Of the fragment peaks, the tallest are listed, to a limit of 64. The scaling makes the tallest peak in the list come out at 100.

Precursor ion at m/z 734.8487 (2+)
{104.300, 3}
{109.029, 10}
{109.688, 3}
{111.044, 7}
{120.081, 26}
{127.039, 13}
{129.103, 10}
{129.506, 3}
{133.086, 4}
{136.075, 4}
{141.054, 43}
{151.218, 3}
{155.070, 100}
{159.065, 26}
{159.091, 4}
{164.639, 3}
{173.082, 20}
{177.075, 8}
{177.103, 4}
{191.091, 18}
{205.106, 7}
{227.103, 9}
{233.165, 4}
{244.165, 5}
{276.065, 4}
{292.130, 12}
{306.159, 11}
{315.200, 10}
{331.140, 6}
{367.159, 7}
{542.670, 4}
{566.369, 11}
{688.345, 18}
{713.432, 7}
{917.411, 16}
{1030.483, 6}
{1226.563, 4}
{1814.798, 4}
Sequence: GFSFLNDGPLDMR
ID confidence: very likely
Molecular formula: C65H97N17O20S
Calculated monoisotopic mass: 1467.6816 Da
Error: +0.8 ppm
Matched intensity: 21%
Bonds covered: 5 of 12
Neutral mass: 1467.683 Da
Peak annotations:
- 306.159: y(2)
- 688.345: y(6)
- 917.411: y(8)
- 1030.483: y(9)
- 292.130: b(3)
- 177.103: a(2)
- 120.081: imm F

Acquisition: The digesting enzyme was trypsin. Acquisition instrument: Orbitrap Fusion. Multiply charged fragments may be listed at their singly charged m/z, since the data were charge-deconvoluted.